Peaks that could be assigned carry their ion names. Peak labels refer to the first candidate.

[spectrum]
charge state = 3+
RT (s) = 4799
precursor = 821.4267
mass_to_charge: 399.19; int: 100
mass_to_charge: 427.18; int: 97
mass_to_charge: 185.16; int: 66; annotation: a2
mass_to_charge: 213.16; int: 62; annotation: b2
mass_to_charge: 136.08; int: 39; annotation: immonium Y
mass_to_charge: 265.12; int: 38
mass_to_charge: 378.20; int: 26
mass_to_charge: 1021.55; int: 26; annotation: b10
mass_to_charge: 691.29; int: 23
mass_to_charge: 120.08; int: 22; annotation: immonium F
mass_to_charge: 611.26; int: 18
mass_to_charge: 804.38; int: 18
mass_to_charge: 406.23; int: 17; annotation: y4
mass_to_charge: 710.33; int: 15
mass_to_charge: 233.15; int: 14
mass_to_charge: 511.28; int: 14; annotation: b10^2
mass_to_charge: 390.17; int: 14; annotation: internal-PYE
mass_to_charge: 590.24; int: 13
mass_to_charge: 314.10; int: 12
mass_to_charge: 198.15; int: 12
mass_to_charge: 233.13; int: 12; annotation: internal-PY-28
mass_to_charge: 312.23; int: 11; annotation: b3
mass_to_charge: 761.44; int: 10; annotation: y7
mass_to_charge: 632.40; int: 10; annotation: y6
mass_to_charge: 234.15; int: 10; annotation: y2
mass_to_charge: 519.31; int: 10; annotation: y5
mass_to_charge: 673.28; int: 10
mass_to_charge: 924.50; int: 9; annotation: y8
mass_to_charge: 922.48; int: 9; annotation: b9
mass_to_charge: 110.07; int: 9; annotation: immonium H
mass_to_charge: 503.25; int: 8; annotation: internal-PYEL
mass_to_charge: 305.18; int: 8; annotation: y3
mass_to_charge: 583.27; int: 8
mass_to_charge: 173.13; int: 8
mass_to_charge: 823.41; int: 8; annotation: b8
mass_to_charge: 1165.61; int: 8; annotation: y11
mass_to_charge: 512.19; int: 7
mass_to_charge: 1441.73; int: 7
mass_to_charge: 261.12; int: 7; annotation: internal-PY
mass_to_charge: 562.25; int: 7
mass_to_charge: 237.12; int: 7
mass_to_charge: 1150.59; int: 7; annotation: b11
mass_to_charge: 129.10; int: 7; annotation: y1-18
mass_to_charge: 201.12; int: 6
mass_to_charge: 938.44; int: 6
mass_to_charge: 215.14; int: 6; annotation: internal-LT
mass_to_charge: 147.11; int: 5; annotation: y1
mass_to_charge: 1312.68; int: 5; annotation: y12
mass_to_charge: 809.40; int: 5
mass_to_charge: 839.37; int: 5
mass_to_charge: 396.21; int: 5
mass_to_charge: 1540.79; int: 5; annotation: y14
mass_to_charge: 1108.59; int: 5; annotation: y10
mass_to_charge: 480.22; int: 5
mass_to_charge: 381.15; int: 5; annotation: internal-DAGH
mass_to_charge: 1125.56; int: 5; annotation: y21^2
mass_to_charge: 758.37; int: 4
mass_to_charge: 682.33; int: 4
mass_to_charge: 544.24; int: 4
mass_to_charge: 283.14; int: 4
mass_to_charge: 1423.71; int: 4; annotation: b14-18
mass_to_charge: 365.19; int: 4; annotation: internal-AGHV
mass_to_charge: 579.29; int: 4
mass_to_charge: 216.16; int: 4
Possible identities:
1. VLVMDAGHVVEFGSPYELLTASK, 99%
Mods: none | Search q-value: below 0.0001

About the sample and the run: The sample was prepared from Drosophila melanogaster. Enzyme used for proteolysis: trypsin. Note that the data were acquired on Q Exactive with HCD fragmentation.